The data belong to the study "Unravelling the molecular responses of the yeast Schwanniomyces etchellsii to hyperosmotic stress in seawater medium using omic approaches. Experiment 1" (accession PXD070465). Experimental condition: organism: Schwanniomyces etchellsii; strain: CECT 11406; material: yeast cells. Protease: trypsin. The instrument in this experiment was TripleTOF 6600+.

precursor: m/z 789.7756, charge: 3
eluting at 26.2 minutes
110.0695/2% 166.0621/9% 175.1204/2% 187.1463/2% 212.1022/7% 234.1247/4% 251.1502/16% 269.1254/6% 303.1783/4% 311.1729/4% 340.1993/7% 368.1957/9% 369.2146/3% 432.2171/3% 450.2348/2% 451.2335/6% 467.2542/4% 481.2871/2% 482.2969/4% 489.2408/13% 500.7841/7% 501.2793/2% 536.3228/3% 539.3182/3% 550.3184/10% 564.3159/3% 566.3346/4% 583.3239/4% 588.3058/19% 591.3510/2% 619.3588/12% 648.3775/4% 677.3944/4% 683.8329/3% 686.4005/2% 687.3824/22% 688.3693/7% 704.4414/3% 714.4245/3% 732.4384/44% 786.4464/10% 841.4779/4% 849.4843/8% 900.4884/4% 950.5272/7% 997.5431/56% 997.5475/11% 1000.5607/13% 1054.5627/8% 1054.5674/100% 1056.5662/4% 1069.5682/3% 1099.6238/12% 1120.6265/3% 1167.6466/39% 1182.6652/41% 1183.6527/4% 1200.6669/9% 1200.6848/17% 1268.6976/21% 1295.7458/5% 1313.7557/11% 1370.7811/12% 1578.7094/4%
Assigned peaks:
| m/z | ion |
|---|---|
| 175.1204 | y1 +R |
| 303.1783 | y3 +GA |
| 432.2171 | y4 +E |
| 489.2408 | y5 +G |
| 588.3058 | y6 +V |
| 687.3824 | y7 +V |
| 786.4464 | y8 +V |
| 900.4884 | y9 +N |
| 997.5431 | y10 +P |
| 1054.5627 | y11 +G |
| 1167.6466 | y12 +I |
| 1268.6976 | y13 +T |
| 251.1502 | b2 +IH |
| 619.3588 | b6 |
| 732.4384 | b7 +I |
| 1000.5607 | b10 +GPN |
| 500.7841 | b10 2+ |
| 1099.6238 | b11 +V |
| 550.3184 | b11 2+ |
| 1200.6669 | b12 +T |
| 1313.7557 | b13 +I |
| 1370.7811 | b14 +G |
| 714.4245 | b7-H2O |
| 1182.6652 | b12-H2O |
| 1183.6527 | b12-NH3 |
| 1295.7458 | b13-H2O |
| 648.3775 | b13-H2O 2+ |
| 704.4414 | a7 |
| 212.1022 | PN internal |
| 269.1254 | GPN internal |
| 311.1729 | PNV internal |
| 368.1957 | GPNV internal |
| 369.2146 | PSAL internal |
| 482.2969 | PSALI internal |
| 539.3182 | PSALIG internal |
| 110.0695 | immonium H |
Candidate: IHPSALIGPNVTIGPNVVVGEGAR - secure
Explained intensity: 66%; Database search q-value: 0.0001; Neutral mass: 2366.305 Da; Order taken from the database: I1-H2, P3-L6, G8-N10, G22-A23